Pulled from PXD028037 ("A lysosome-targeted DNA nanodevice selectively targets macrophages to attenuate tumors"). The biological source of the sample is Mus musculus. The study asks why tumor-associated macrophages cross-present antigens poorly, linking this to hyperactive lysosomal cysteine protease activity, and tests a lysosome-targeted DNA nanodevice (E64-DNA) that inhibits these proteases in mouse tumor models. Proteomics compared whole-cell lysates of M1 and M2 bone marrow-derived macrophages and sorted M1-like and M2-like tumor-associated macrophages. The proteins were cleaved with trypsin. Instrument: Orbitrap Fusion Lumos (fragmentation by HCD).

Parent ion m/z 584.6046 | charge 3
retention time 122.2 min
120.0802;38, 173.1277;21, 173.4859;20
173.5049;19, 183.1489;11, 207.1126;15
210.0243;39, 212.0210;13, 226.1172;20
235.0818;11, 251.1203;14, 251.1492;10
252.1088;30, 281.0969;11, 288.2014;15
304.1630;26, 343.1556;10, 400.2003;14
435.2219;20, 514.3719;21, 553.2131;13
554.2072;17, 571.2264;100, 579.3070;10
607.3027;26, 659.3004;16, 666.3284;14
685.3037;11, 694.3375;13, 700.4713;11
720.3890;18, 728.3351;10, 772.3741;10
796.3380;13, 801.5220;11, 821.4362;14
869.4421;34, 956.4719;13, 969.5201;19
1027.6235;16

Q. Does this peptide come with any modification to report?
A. Yes. To be listed: carbamidomethylation on C11.

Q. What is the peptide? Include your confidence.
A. NHGFDPQSPLC(cam)VHIM (prob. 0.99)

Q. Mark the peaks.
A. 120.0802 [imm(F)], 226.1172 [PQ internal], 235.0818 [b2-NH3], 251.1492 [HI internal], 252.1088 [b2], 400.2003 [y3], 435.2219 [y7++], 553.2131 [b5-H2O], 571.2264 [b5], 607.3027 [PLC(cam)VH internal], 659.3004 [y5], 720.3890 [PLC(cam)VHI internal], 796.3380 [b7], 869.4421 [y7], 956.4719 [y8]

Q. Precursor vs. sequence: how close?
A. Calc. m/z 584.6046, error 0.0 ppm.